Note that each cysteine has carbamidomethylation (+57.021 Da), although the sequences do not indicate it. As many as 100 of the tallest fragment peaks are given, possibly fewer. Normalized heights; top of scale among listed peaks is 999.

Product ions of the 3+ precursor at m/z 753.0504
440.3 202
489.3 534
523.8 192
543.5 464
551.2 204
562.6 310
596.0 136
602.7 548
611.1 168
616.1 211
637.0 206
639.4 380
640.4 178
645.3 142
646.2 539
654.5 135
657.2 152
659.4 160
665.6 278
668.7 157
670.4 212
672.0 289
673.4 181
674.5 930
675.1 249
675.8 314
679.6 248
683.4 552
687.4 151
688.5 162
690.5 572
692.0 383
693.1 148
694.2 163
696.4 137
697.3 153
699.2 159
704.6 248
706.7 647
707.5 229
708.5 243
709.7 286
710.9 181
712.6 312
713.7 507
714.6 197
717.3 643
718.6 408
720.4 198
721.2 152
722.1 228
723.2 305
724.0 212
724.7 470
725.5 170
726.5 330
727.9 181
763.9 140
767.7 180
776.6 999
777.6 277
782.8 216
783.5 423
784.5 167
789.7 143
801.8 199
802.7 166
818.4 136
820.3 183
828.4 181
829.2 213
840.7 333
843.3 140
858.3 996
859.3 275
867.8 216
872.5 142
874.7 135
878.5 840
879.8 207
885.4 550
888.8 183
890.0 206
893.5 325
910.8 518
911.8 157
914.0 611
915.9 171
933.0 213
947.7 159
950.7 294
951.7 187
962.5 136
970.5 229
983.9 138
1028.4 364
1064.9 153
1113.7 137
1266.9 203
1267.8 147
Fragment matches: 489.3 -> y5, 543.5 -> b5, 602.7 -> y6, 646.2 -> y12++, 674.5 -> y13++, 690.5 -> b13++, 706.7 -> b6, 776.6 -> y15++, 858.3 -> y16++, 878.5 -> y8, 885.4 -> b16++, 910.8 -> b8, 911.8 -> b8 M+1, 950.7 -> b9-NH3, 951.7 -> b9-NH3 M+1, 1028.4 -> y19++, 1266.9 -> b12, 1267.8 -> b12 M+1
First choice: TTLNLYGFGPSDIFELGLDGK - 99%
Modified residues: none
Molecular formula: C104H157N23O33
Mass error: -0.9 ppm
Share of listed intensity explained: 33%
Cleavages seen: 9 of 20
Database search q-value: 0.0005
Protein match: Apolipoprotein B (APOB, A0A8V0XV56)
Residues: 667-687
Precursor neutral mass: 2256.129 Da
Order not shown by the fragments: L3-L5, G7-F8, P10-D12, F14-E15, G17-K21

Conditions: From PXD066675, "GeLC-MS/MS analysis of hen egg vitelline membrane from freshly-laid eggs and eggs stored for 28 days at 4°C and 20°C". The sample was obtained from Gallus gallus. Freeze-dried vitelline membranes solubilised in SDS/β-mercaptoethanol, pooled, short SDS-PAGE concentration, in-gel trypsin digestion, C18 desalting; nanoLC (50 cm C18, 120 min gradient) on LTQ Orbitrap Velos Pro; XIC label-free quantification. Sample conditions: strain: Lohmann Tradition laying hens; material: egg vitelline membrane; time: 0 days (freshly laid); treatment: none (freshly laid). Digestion protease: trypsin. These spectra were measured on LTQ Orbitrap Velos. Expect fragment mass errors of up to 0.5 m/z.